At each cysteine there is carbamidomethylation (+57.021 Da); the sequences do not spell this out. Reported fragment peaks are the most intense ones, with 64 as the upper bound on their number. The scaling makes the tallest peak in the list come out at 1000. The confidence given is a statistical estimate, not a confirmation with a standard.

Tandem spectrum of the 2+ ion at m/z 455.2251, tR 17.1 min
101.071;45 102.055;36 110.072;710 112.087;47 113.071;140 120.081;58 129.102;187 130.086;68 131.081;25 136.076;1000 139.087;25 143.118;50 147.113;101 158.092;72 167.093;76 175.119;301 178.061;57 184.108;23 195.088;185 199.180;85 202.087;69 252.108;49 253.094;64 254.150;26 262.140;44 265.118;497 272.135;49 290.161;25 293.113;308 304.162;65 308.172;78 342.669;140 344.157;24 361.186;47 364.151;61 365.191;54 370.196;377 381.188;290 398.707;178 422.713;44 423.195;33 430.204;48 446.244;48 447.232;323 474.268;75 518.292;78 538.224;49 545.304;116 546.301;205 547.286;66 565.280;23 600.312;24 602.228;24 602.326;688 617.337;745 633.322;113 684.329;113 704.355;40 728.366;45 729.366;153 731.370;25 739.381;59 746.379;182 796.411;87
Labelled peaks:
mz,ion
175.119,y_1 +R
447.232,y_4 +SAN
546.301,y_5 +V
617.337,y_6 +A
746.379,y_7 +E
293.113,b_2 +YE
364.151,b_3 +A
158.092,y_1-NH3
272.135,y_2-NH3
430.204,y_4-NH3
600.312,y_6-NH3
728.366,y_7-H2O
265.118,a_2
102.055,immonium E
112.087,immonium R-NH3
136.076,immonium Y
Putative peptide: YEAVSANR
Conf.: 0.99
Modified residues: none
Theoretical neutral mass: 908.4352 Da
Precursor mass error: +0.5 ppm
Share of listed intensity explained: 43%
Bonds covered: 5 of 7
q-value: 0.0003
Protein match: Diaminopimelate decarboxylase (lysA, A0AAP3YBZ3)
Position in protein: 338-345
Taxon: Bacillus amyloliquefaciens
Residues whose order the peaks leave open: S5-N7

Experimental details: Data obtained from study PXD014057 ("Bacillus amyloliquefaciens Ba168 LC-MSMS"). The specimen is from Bacillus amyloliquefaciens. Shotgun proteomic profiling of the secreted proteins of the biocontrol strain Bacillus amyloliquefaciens Ba168 to identify antimicrobial proteins active against apple blue mold (Penicillium expansum). A single culture supernatant protein sample was analysed; no comparative groups. Sample details: strain: Ba168 (CGMCC 6462); material: culture supernatant proteins; medium: inorganic nitrogen medium (glucose, ammonium sulfate); time: 72 h; extract: ammonium sulfate precipitate, tryptic digest. The protein sample was treated with trypsin for digestion. Instrument = Q Exactive.